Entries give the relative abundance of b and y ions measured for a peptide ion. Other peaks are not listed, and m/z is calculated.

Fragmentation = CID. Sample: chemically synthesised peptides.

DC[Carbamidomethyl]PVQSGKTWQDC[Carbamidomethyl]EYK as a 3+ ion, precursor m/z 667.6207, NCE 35
220.113=0.01 <y3 2+>
276.065=0.08 <b2>
310.176=0.01 <y2>
357.642=0.01 <y5 2+>
373.118=0.01 <b3>
421.671=0.01 <y6 2+>
439.219=0.01 <y3>
472.186=0.01 <b4>
487.224=0.01 <b9 2+>
514.711=0.01 <y7 2+>
565.235=0.01 <y8 2+>
580.264=0.01 <b10 2+>
599.249=0.01 <y4>
600.245=0.01 <b5>
644.293=0.01 <b11 2+>
687.277=0.01 <b6>
701.309=0.05 <y11 2+>
701.806=0.05 <b12 2+>
714.276=0.01 <y5>
744.298=0.01 <b7>
765.338=0.06 <y12 2+>
781.822=0.01 <b13 2+>
814.872=0.03 <y13 2+>
842.335=0.02 <y6>
846.343=0.01 <b14 2+>
863.399=1.00 <y14 2+>
872.393=0.01 <b8>
927.875=0.01 <b15 2+>
943.414=0.01 <y15 2+>
973.441=0.01 <b9>
1028.414=0.01 <y7>
1129.462=0.01 <y8>
1159.520=0.01 <b10>
1257.557=0.01 <y9>
1314.578=0.01 <y10>
1402.606=0.01 <b12>

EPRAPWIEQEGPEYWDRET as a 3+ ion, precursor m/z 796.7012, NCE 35
227.103=0.03 <b2>
249.108=0.01 <y2>
353.661=0.01 <y5 2+>
369.190=0.07 <b6 2+>
383.204=0.02 <b3>
405.209=0.20 <y3>
435.193=0.03 <y6 2+>
454.241=0.03 <b4>
490.253=0.10 <b8 2+>
520.236=0.53 <y4>
548.241=0.65 <y8 2+>
551.294=0.01 <b5>
554.283=0.15 <b9 2+>
576.751=0.77 <y9 2+>
618.804=0.39 <b10 2+>
641.273=0.24 <y10 2+>
647.315=0.30 <b11 2+>
695.841=0.01 <b12 2+>
705.302=0.36 <y11 2+>
706.315=1.00 <y5>
737.373=0.19 <b6>
760.362=0.37 <b13 2+>
769.823=0.27 <y12 2+>
826.365=0.15 <y13 2+>
841.894=0.74 <b14 2+>
850.457=0.27 <b7>
869.379=0.63 <y6>
919.405=0.02 <y14 2+>
934.934=0.54 <b15 2+>
967.931=0.17 <y15 2+>
979.500=0.20 <b8>
992.447=0.18 <b16 2+>
998.421=0.06 <y7>
1003.450=0.07 <y16 2+>
1070.498=0.39 <b17 2+>
1081.500=0.01 <y17 2+>
1095.474=0.71 <y8>
1107.558=0.12 <b9>
1130.027=0.03 <y18 2+>
1135.019=0.26 <b18 2+>
1152.496=0.89 <y9>
1236.601=0.22 <b10>
1281.538=0.19 <y10>
1293.622=0.17 <b11>
1390.675=0.01 <b12>
1409.597=0.07 <y11>
1519.718=0.01 <b13>
1538.639=0.05 <y12>
1651.724=0.01 <y13>
1682.781=0.01 <b14>
1983.887=0.01 <b16>

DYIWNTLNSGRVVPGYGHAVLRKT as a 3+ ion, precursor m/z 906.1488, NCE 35
259.176=0.01 <y4 2+>
279.098=0.08 <b2>
308.711=0.01 <y5 2+>
344.229=0.01 <y6 2+>
392.182=0.11 <b3>
404.262=0.02 <y3>
412.759=0.02 <y7 2+>
441.269=0.04 <y8 2+>
517.346=0.03 <y4>
551.312=0.02 <y10 2+>
578.261=0.09 <b4>
599.838=0.51 <y11 2+>
616.414=0.08 <y5>
649.372=0.04 <y12 2+>
660.820=0.13 <b11 2+>
687.451=0.13 <y6>
692.304=0.06 <b5>
710.354=0.12 <b12 2+>
776.957=0.12 <y14 2+>
793.352=0.15 <b6>
805.468=0.11 <y15 2+>
808.415=0.03 <b14 2+>
824.510=0.10 <y7>
836.926=0.06 <b15 2+>
848.984=0.22 <y16 2+>
881.532=0.17 <y8>
918.457=0.01 <b16 2+>
962.547=0.27 <y18 2+>
1013.071=0.16 <y19 2+>
1015.498=0.09 <b18 2+>
1020.479=0.04 <b8>
1044.595=0.10 <y9>
1051.016=0.08 <b19 2+>
1070.093=0.42 <y20 2+>
1100.550=0.05 <b20 2+>
1101.616=0.11 <y10>
1107.510=0.01 <b9>
1157.092=0.05 <b21 2+>
1163.132=1.00 <y21 2+>
1164.532=0.19 <b10>
1198.669=0.92 <y11>
1219.674=0.17 <y22 2+>
1235.143=0.06 <b22 2+>
1297.738=0.06 <y12>
1299.190=0.06 <b23 2+>
1301.206=0.01 <y23 2+>
1320.633=0.02 <b11>
1396.806=0.01 <y13>
1419.702=0.05 <b12>
1518.770=0.19 <b13>
1552.907=0.01 <y14>
1609.928=0.01 <y15>
1672.844=0.01 <b15>
1835.907=0.01 <b16>
1892.929=0.02 <b17>

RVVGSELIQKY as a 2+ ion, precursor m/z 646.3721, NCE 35
182.081=0.01 <y1>
256.177=0.01 <b2>
310.176=0.16 <y2>
355.245=0.04 <b3>
371.216=0.02 <b7 2+>
397.226=0.01 <y6 2+>
412.267=0.01 <b4>
427.758=0.02 <b8 2+>
438.235=0.06 <y3>
440.742=0.01 <y7 2+>
491.788=0.01 <b9 2+>
499.299=0.03 <b5>
551.319=0.04 <y4>
555.835=0.08 <b10 2+>
628.341=0.28 <b6>
664.403=0.04 <y5>
741.425=0.39 <b7>
793.445=0.01 <y6>
854.509=0.90 <b8>
880.477=0.01 <y7>
937.499=0.02 <y8>
982.568=1.00 <b9>
1036.567=0.01 <y9>
1110.663=0.05 <b10>
1135.636=0.01 <y10>

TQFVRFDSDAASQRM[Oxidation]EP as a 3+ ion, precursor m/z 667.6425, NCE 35
230.114=0.04 <b2>
245.113=0.01 <y2>
338.658=0.01 <y5 2+>
377.182=0.01 <b3>
382.174=0.05 <y6 2+>
390.214=0.04 <b6 2+>
392.149=0.01 <y3>
417.692=0.06 <y7 2+>
447.727=0.02 <b7 2+>
453.211=0.03 <y8 2+>
476.250=0.03 <b4>
491.243=0.01 <b8 2+>
548.250=0.15 <y4>
548.757=0.15 <b9 2+>
554.240=0.17 <y10 2+>
584.275=0.19 <b10 2+>
611.754=0.12 <y11 2+>
619.794=0.40 <b11 2+>
632.352=0.08 <b5>
663.310=0.01 <b12 2+>
676.308=0.04 <y5>
685.288=0.02 <y12 2+>
727.339=0.05 <b13 2+>
763.339=0.15 <y13 2+>
763.340=0.15 <y6>
779.420=0.03 <b6>
805.390=0.07 <b14 2+>
812.873=0.01 <y14 2+>
834.377=0.08 <y7>
878.907=0.19 <b15 2+>
886.407=0.23 <y15 2+>
894.447=0.04 <b7>
905.415=0.02 <y8>
943.429=1.00 <b16 2+>
981.479=0.01 <b8>
1020.441=0.02 <y9>
1096.506=0.01 <b9>
1107.474=0.01 <y10>
1167.543=0.01 <b10>
1222.500=0.01 <y11>
1238.580=0.01 <b11>
1325.612=0.01 <b12>

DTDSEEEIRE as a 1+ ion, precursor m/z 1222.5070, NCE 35
417.246=0.11 <y3>
419.141=0.01 <b4>
546.288=0.07 <y4>
548.183=0.01 <b5>
675.331=0.13 <y5>
677.226=0.01 <b6>
804.373=0.02 <y6>
806.269=0.03 <b7>
891.405=1.00 <y7>
919.353=0.01 <b8>
1006.432=0.05 <y8>
1075.454=0.11 <b9>
1107.480=0.78 <y9>

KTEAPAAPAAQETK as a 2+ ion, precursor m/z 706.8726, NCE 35
230.150=0.03 <b2>
248.160=0.05 <y2>
335.182=0.01 <b7 2+>
359.193=0.05 <b3>
372.698=0.01 <y7 2+>
377.203=0.02 <y3>
408.217=0.01 <y8 2+>
419.227=0.01 <b9 2+>
430.230=0.14 <b4>
492.261=0.07 <y10 2+>
505.262=0.03 <y4>
518.775=0.01 <b11 2+>
527.780=0.04 <y11 2+>
576.299=0.04 <y5>
592.301=0.01 <y12 2+>
598.320=0.05 <b6>
633.820=0.02 <b13 2+>
642.825=0.02 <y13 2+>
647.336=0.01 <y6>
669.357=0.22 <b7>
744.389=0.46 <y7>
766.409=0.01 <b8>
815.426=0.12 <y8>
837.446=0.04 <b9>
886.463=0.07 <y9>
908.484=0.04 <b10>
983.516=1.00 <y10>
1036.542=0.05 <b11>
1054.553=0.19 <y11>
1165.585=0.15 <b12>
1183.595=0.14 <y12>
1266.632=0.06 <b13>
1284.643=0.18 <y13>

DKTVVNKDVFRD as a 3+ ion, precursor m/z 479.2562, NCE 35
134.045=0.01 <y1>
173.092=0.02 <b3 2+>
219.111=0.01 <y3 2+>
244.129=0.12 <b2>
268.645=0.01 <y4 2+>
272.160=0.01 <b5 2+>
290.146=0.02 <y2>
326.158=0.02 <y5 2+>
329.182=0.01 <b6 2+>
345.177=0.04 <b3>
390.206=0.11 <y6 2+>
393.229=0.04 <b7 2+>
437.214=0.29 <y3>
444.245=0.11 <b4>
447.227=0.20 <y7 2+>
450.743=0.15 <b8 2+>
496.762=0.25 <y8 2+>
500.277=0.04 <b9 2+>
536.283=0.27 <y4>
543.314=0.07 <b5>
546.296=0.28 <y9 2+>
596.820=1.00 <y10 2+>
651.310=0.52 <y5>
657.357=0.08 <b6>
779.405=0.04 <y6>
785.452=0.04 <b7>
893.448=0.04 <y7>
900.479=0.01 <b8>
992.516=0.03 <y8>
999.547=0.01 <b9>
1091.584=0.01 <y9>

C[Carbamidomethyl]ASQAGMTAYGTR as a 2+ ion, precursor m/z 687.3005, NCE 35
232.075=0.13 <b2>
276.167=0.04 <y2>
319.107=0.11 <b3>
333.188=0.20 <y3>
400.192=0.04 <y7 2+>
447.166=0.11 <b4>
464.221=0.01 <y9 2+>
496.251=0.30 <y4>
518.203=0.31 <b5>
528.251=0.04 <y10 2+>
567.289=0.35 <y5>
571.767=0.12 <y11 2+>
575.224=0.06 <b6>
607.285=0.03 <y12 2+>
668.336=0.65 <y6>
706.265=0.13 <b7>
799.377=0.19 <y7>
807.312=0.11 <b8>
856.398=1.00 <y8>
878.349=0.14 <b9>
927.435=0.64 <y9>
1041.413=0.17 <b10>
1055.494=0.14 <y10>
1098.434=0.06 <b11>
1142.526=0.31 <y11>
1199.482=0.04 <b12>
1213.563=0.02 <y12>

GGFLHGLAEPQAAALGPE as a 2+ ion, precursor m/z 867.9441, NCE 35
245.113=0.08 <y2>
302.135=0.32 <y3>
375.203=0.01 <b4>
415.219=0.16 <y4>
486.256=0.16 <y5>
490.253=0.01 <b10 2+>
512.262=0.03 <b5>
557.293=0.07 <y6>
569.283=0.02 <b6>
589.801=0.03 <b12 2+>
625.320=0.09 <b13 2+>
628.330=0.04 <y7>
660.838=0.39 <b14 2+>
682.367=0.12 <b7>
717.380=0.54 <b15 2+>
737.388=0.08 <y15 2+>
745.891=0.64 <b16 2+>
753.404=0.28 <b8>
756.389=0.02 <y8>
794.418=0.11 <b17 2+>
839.433=0.04 <y17 2+>
853.441=0.77 <y9>
882.447=0.76 <b9>
979.500=0.02 <b10>
982.484=0.16 <y10>
1053.521=0.07 <y11>
1107.558=0.10 <b11>
1166.605=0.01 <y12>
1178.595=0.20 <b12>
1223.627=0.03 <y13>
1249.632=0.44 <b13>
1320.670=0.60 <b14>
1360.686=0.03 <y14>
1433.754=1.00 <b15>
1473.770=0.01 <y15>
1490.775=0.80 <b16>
1587.828=0.01 <b17>

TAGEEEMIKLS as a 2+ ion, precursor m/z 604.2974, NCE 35
173.092=0.01 <b2>
219.134=0.17 <y2>
230.114=0.01 <b3>
296.180=0.01 <y5 2+>
347.229=0.60 <y3>
359.156=0.06 <b4>
425.223=0.02 <y7 2+>
460.313=0.12 <y4>
488.199=0.07 <b5>
495.234=0.19 <b9 2+>
518.255=0.08 <y9 2+>
551.776=1.00 <b10 2+>
553.774=0.03 <y10 2+>
591.353=0.09 <y5>
617.241=0.04 <b6>
720.396=0.11 <y6>
748.282=0.10 <b7>
849.439=0.14 <y7>
861.366=0.85 <b8>
978.481=0.02 <y8>
989.461=0.65 <b9>
1035.503=0.28 <y9>
1102.545=0.05 <b10>

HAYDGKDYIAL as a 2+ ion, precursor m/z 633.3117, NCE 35
203.139=0.10 <y2>
209.103=0.50 <b2>
316.223=0.02 <y3>
336.659=0.02 <b6 2+>
372.167=0.18 <b3>
390.219=0.01 <y7 2+>
394.172=0.08 <b7 2+>
475.704=0.12 <b8 2+>
479.286=0.05 <y4>
487.194=0.30 <b4>
529.264=0.01 <y9 2+>
532.246=0.64 <b9 2+>
544.215=0.09 <b5>
564.782=0.01 <y10 2+>
567.764=0.98 <b10 2+>
672.310=0.24 <b6>
722.408=0.02 <y6>
779.430=0.29 <y7>
787.337=0.14 <b7>
894.457=0.25 <y8>
950.400=0.13 <b8>
1057.520=1.00 <y9>
1063.484=0.21 <b9>
1128.557=0.20 <y10>
1134.521=0.03 <b10>